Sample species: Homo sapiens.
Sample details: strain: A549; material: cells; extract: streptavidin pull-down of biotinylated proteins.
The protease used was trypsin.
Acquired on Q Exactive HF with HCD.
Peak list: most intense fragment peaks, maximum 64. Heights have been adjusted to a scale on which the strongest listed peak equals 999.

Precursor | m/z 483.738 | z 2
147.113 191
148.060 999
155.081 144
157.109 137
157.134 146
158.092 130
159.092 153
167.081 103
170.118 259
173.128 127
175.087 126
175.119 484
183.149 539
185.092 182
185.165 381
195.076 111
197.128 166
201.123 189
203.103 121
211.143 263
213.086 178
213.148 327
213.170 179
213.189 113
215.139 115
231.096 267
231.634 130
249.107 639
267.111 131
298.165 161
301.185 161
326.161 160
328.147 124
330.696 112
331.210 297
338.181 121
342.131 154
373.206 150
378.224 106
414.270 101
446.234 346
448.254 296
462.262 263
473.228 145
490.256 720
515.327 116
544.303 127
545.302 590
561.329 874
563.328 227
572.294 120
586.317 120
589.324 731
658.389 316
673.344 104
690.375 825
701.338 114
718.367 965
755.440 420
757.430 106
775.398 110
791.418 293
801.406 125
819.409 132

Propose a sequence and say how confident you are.
RWFVETE
Probability correct: 0.90

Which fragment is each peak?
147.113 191 unknown
148.060 999 y1
155.081 144 unknown
157.109 137 unknown
157.134 146 unknown
158.092 130 unknown
159.092 153 imm. W
167.081 103 unknown
170.118 259 unknown
173.128 127 unknown
175.087 126 unknown
175.119 484 unknown
183.149 539 unknown
185.092 182 unknown
185.165 381 unknown
195.076 111 unknown
197.128 166 unknown
201.123 189 unknown
203.103 121 unknown
211.143 263 unknown
213.086 178 unknown
213.148 327 unknown
213.170 179 unknown
213.189 113 unknown
215.139 115 unknown
231.096 267 y2-H2O
231.634 130 unknown
249.107 639 y2
267.111 131 unknown
298.165 161 unknown
301.185 161 unknown
326.161 160 b2-NH3
328.147 124 unknown
330.696 112 unknown
331.210 297 unknown
338.181 121 unknown
342.131 154 unknown
373.206 150 unknown
378.224 106 unknown
414.270 101 unknown
446.234 346 unknown
448.254 296 unknown
462.262 263 a3
473.228 145 b3-NH3
490.256 720 b3
515.327 116 unknown
544.303 127 unknown
545.302 590 unknown
561.329 874 a4
563.328 227 unknown
572.294 120 b4-NH3
586.317 120 unknown
589.324 731 b4
658.389 316 unknown
673.344 104 unknown
690.375 825 a5
701.338 114 b5-NH3
718.367 965 b5
755.440 420 unknown
757.430 106 unknown
775.398 110 unknown
791.418 293 a6
801.406 125 b6-H2O
819.409 132 b6

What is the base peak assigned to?
m/z 148.060 is labelled y1, which refers to the last residue (E), charge 1+.